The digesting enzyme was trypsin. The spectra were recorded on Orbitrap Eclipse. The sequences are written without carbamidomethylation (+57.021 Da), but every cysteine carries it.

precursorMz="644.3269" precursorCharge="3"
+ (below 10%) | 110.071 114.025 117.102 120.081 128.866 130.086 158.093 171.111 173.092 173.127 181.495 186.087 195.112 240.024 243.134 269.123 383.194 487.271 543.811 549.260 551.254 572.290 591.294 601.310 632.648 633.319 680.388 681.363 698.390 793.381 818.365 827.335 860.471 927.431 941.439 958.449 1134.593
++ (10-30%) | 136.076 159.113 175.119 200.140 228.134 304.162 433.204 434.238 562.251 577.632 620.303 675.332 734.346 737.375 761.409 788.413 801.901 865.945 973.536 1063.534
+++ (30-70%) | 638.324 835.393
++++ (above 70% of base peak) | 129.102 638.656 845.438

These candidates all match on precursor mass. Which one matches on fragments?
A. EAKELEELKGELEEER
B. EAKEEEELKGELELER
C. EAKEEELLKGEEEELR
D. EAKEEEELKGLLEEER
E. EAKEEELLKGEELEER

D, i.e. EAKEEEELKGLLEEER.

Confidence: very high
Assigned peaks: 158.09 is y1-NH3, 171.11 is internal GL, 173.09 is a2, 175.12 is y1, 200.14 is internal AK, 243.13 is internal EL, 304.16 is y2, 433.20 is y3, 487.27 is y8++, 543.81 is y9++, 562.25 is y4, 572.29 is b10++, 577.63 is y14+++, 601.31 is y15+++, 620.30 is b11-NH3++, 638.32 is prec-H2O+++, 638.66 is prec-NH3+++, 675.33 is y5, 737.38 is y12++, 788.41 is y6, 793.38 is y13-NH3++, 801.90 is y13++, 827.34 is b7-H2O, 845.44 is y7, 865.95 is y14++, 958.45 is b8, 973.54 is y8